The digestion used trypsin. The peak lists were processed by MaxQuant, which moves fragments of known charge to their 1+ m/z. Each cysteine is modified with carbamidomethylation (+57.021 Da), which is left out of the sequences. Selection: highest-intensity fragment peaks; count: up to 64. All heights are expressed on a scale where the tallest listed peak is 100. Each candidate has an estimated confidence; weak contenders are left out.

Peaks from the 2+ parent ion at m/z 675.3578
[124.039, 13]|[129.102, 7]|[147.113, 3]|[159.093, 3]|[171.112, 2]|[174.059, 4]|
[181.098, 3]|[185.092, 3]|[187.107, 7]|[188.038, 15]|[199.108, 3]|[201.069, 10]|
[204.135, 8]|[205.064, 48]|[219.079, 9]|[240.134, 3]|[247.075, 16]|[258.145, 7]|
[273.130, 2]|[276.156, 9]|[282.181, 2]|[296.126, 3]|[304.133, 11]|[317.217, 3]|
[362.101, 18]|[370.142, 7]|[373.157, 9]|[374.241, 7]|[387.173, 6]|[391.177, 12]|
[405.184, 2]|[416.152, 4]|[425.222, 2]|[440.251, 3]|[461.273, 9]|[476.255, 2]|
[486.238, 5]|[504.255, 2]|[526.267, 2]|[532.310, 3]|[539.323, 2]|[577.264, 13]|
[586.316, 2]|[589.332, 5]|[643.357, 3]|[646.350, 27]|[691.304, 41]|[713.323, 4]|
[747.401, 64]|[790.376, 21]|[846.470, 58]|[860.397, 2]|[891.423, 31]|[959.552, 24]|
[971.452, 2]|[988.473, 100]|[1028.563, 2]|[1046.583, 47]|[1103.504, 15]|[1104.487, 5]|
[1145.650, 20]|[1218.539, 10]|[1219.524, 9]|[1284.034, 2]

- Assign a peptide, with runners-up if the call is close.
  GM[Oxidation]VSLVTGGASGLGK
Certainty: 99%
Close rivals: none

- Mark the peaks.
  - y1-H2O, 129.10
- y1, 147.11
- internal GL, 171.11
- y2-NH3, 187.11
- y2, 204.14
- b2, 205.06
- b3-CH4SO, 240.13
- internal VTG, 258.15
- b3, 304.13
- y3, 317.22
- b4-H2O, 373.16
- y4, 374.24
- b5-CH4SO, 440.25
- y5, 461.27
- a5, 476.26
- b5-H2O, 486.24
- b5, 504.26
- y6, 532.31
- b6-CH4SO, 539.32
- y7, 589.33
- p-CH4SO++, 643.36
- y8, 646.35
- y9, 747.40
- y10, 846.47
- y11, 959.55
- y12, 1046.58
- y13, 1145.65